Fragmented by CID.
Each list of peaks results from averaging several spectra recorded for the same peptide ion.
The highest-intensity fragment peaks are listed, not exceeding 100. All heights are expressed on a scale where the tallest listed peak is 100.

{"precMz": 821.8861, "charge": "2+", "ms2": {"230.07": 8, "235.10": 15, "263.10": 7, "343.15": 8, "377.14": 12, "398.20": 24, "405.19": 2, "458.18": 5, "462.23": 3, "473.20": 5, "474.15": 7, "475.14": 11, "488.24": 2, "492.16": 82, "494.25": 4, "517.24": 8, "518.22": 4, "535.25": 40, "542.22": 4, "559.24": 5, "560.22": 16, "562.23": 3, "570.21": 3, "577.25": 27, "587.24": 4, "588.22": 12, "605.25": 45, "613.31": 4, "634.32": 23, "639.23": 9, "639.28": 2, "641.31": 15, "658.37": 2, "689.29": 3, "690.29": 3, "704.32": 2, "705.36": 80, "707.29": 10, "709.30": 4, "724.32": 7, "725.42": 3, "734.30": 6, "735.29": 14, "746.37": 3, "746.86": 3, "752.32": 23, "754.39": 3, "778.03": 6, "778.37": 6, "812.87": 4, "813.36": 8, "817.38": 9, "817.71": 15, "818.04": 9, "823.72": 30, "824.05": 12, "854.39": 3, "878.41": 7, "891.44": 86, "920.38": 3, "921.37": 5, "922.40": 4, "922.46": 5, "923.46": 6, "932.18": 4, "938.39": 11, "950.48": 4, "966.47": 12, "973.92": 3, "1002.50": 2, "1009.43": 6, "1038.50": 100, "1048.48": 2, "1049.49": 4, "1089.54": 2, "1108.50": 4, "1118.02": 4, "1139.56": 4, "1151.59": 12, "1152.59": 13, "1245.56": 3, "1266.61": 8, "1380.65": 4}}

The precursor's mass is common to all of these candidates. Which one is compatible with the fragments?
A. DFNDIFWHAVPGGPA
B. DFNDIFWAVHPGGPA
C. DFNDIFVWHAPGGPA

B fits best.

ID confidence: 0.99
Ion assignments:
y5	398.20
y6	535.25
y7	634.32
y8	705.36
y9	891.44
y10	1038.50
y11	1151.59
y12	1266.61
y13	1380.65
b2	263.10
b3	377.14
b4	492.16
b5	605.25
b6	752.32
b7	938.39
b8	1009.43
b9	1108.50
b10	1245.56
b4-H2O	474.15
b4-NH3	475.14
b5-H2O	587.24
b5-NH3	588.22
b6-H2O	734.30
b6-NH3	735.29
b7-H2O	920.38
b7-NH3	921.37
a2	235.10
a5	577.25
a6	724.32
p-H2O 2+	812.87
p-NH3 2+	813.36
int ND	230.07
int NDI	343.15
int FWA	405.19
int WAVH	494.25
y11 13C	1152.59